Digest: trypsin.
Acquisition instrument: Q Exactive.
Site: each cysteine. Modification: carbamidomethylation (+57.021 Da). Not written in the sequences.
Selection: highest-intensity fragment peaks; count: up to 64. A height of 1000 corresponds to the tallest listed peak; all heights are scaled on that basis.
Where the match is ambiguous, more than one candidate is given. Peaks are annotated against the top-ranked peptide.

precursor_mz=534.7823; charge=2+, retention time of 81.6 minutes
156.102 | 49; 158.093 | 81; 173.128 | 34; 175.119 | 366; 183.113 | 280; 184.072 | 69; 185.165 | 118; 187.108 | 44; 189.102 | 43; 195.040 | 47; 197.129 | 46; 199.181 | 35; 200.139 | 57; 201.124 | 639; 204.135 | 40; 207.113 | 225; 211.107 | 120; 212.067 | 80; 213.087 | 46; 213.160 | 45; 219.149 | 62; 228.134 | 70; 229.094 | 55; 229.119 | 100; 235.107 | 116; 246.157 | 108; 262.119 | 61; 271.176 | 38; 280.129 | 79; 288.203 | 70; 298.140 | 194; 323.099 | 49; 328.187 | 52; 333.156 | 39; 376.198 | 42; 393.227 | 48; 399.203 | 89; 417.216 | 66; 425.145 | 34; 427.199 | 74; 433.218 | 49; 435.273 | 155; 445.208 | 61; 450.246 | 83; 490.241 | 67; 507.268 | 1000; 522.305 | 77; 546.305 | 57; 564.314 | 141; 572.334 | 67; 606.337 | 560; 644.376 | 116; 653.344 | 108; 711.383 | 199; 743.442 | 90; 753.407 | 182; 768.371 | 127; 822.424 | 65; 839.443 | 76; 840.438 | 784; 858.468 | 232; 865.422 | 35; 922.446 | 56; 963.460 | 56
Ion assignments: 175.12 y1 +R, 246.16 y2 +A, 393.23 y3 +F, 450.25 y4 +G, 507.27 y5 +G, 606.34 y6 +V, 753.41 y7 +F, 840.44 y8 +S, 229.12 b2 +DI, 158.09 y1-NH3, 376.20 y3-NH3, 433.22 y4-NH3, 490.24 y5-NH3, 822.42 y8-H2O, 211.11 b2-H2O, 298.14 b3-H2O, 445.21 b4-H2O, 201.12 a2, 207.11 int(SF-CO), 235.11 int(SF), 262.12 int(GGF), 333.16 int(GGFA)
Suggested sequence: DISFVGGFAR [confident, 99%]
Mods: none; Chemical formula: C49H73N13O14; Calculated mass: 1067.5400 Da; Error: +9.4 ppm; Backbone bonds with an ion: 8 of 9; Observed mass: 1067.550 Da